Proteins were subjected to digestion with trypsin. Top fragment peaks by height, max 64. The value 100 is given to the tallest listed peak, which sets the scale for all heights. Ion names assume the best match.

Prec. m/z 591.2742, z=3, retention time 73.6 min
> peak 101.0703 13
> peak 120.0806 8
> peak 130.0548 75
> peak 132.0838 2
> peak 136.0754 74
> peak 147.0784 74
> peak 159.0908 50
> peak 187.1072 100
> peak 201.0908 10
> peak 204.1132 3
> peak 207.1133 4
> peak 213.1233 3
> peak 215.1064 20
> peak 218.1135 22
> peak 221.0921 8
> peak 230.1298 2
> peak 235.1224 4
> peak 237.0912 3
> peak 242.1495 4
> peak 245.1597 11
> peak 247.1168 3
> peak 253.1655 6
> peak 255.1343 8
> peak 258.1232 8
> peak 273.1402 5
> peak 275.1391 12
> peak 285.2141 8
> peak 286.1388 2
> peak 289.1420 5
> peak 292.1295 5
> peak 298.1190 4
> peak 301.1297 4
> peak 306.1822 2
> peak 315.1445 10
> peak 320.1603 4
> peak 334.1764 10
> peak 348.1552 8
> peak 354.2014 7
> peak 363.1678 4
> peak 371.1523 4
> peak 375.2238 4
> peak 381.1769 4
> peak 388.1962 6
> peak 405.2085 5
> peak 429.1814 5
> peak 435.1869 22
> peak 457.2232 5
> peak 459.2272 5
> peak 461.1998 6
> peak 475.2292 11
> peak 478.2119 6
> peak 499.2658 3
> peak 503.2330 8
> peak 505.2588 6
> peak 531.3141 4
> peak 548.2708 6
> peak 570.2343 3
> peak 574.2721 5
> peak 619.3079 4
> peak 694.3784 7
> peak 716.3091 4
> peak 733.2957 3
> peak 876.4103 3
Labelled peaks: 147.0784 -> y1+, 218.1135 -> y2+, 381.1769 -> y3+, 435.1869 -> b4+, 548.2708 -> b5+, 619.3079 -> b6+, 363.1678 -> y3-H2O+, 187.1072 -> a2+, 221.0921 -> int. YG, 230.1298 -> int. AW-CO, 242.1495 -> int. GIA, 258.1232 -> int. AW, 292.1295 -> int. QY, 301.1297 -> int. NW, 315.1445 -> int. WQ, 320.1603 -> int. VYG, 334.1764 -> int. YGI, 478.2119 -> int. WQY, 101.0703 -> imm Q, 136.0754 -> imm Y, 159.0908 -> imm W
Peptide: DVYGIAWASNWQYAQ (99%)
Mods: none
Molecular formula: C83H110N20O24
Bond coverage: 6 of 14
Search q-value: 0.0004
Specificity: one end was not made by the enzyme